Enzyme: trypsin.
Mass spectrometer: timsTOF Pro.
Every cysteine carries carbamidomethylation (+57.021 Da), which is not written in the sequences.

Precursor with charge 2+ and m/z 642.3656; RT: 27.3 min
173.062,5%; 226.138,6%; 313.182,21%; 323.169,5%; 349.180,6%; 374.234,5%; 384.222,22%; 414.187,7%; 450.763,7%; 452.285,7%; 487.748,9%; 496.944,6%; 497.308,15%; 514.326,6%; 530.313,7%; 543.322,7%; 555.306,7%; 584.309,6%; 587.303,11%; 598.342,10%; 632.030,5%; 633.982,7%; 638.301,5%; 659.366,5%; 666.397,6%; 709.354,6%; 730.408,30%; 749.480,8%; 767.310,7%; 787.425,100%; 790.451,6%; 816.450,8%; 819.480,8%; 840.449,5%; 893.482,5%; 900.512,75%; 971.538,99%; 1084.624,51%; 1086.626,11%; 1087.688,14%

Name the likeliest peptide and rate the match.
AQLALGADGLVQK
Confidence in the match: 99%

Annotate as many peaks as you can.
787.425  y8
971.538  y10
900.512  y9
1084.624  y11
730.408  y7
384.222  b4
313.182  b3
497.308  b5
598.342  y12-NH3++
450.763  y9++
374.234  y3
893.482  b10-NH3
659.366  y6

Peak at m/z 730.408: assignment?
m/z 730.408 corresponds to y7, i.e. the last 7 residues (ADGLVQK), charge 1+.

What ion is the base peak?
The signal at m/z 787.425 is annotated y8: the last 8 residues (GADGLVQK), charge 1+.

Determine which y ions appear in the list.
y3, y6, y7, y8, y9, y10 and y11.